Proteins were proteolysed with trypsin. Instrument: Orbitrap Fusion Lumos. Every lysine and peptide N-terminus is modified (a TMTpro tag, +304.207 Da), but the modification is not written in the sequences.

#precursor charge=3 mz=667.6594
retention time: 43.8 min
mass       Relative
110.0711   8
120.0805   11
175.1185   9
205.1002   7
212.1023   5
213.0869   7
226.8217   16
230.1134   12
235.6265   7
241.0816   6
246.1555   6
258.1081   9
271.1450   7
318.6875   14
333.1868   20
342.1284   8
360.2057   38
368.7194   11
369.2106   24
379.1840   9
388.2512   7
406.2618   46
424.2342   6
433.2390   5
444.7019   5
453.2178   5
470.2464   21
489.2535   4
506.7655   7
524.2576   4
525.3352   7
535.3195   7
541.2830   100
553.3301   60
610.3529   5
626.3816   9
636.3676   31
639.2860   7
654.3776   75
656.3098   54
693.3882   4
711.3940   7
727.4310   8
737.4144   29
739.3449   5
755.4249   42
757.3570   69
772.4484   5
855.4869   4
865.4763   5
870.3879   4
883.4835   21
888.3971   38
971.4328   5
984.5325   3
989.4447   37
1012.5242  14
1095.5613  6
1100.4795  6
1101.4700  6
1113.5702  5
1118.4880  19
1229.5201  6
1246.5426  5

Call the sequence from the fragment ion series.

Since the precursor at m/z 667.6594 has charge 3+, its neutral mass is 1999.956 Da.

y-ion ladder, read starting at the C-terminus, from H2O plus a proton (19.018):
y1 175.1185: +156.1007 = R
y2 246.1555: +71.0370 = A
y3 333.1868: +87.0313 = S
y4 470.2464: +137.0596 = H
y5 541.2830: +71.0366 = A
y6 656.3098: +115.0268 = maybe D
y7 757.3570: +101.0472 = T
y8 888.3971: +131.0401 = M
y9 989.4447: +101.0476 = T
y10 1118.4880: +129.0433 = E
y11 1246.5426: +128.0546 = Q
From the final y ion to the full peptide (MH+): 754.42 = a gap (residues unknown)

The b-ion series, read from the N-terminus, with a start of 1.007 (one proton):
b1 406.2618: +405.2545 = T with the terminal +304.21
b2 553.3301: +147.0683 = F
b3 654.3776: +101.0475 = T
b4 755.4249: +101.0473 = T
b5 883.4835: +128.0586 = Q
b6 1012.5242: +129.0407 = E
b7 1113.5702: +101.0460 = T

That gives TFTTQETMT[gap 115.0268]AHSAR; these steps do not settle the rest.

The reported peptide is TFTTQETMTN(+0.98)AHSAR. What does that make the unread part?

115.0268 = N(+0.98) (calculated 115.027)
Peptide mass: 1999.959 Da (calculated).

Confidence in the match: 99%
Labelled peaks: 110.0711 [H immonium], 120.0805 [F immonium], 175.1185 [y1], 212.1023 [TQ-H2O internal], 230.1134 [TQ internal], 235.6265 [y4++], 246.1555 [y2], 258.1081 [QE internal], 271.1450 [y5++], 333.1868 [y3], 379.1840 [y7++], 406.2618 [b1], 444.7019 [y8++], 453.2178 [y4-NH3], 470.2464 [y4], 524.2576 [y5-NH3], 525.3352 [a2], 535.3195 [b2-H2O], 541.2830 [y5], 553.3301 [b2], 626.3816 [a3], 636.3676 [b3-H2O], 639.2860 [y6-NH3], 654.3776 [b3], 656.3098 [y6], 727.4310 [a4], 737.4144 [b4-H2O], 739.3449 [y7-H2O], 755.4249 [b4], 757.3570 [y7], 855.4869 [a5], 865.4763 [b5-H2O], 870.3879 [y8-H2O], 883.4835 [b5], 888.3971 [y8], 971.4328 [y9-H2O], 984.5325 [a6], 989.4447 [y9], 1012.5242 [b6], 1095.5613 [b7-H2O], 1100.4795 [y10-H2O], 1101.4700 [y10-NH3], 1113.5702 [b7], 1118.4880 [y10], 1229.5201 [y11-NH3], 1246.5426 [y11]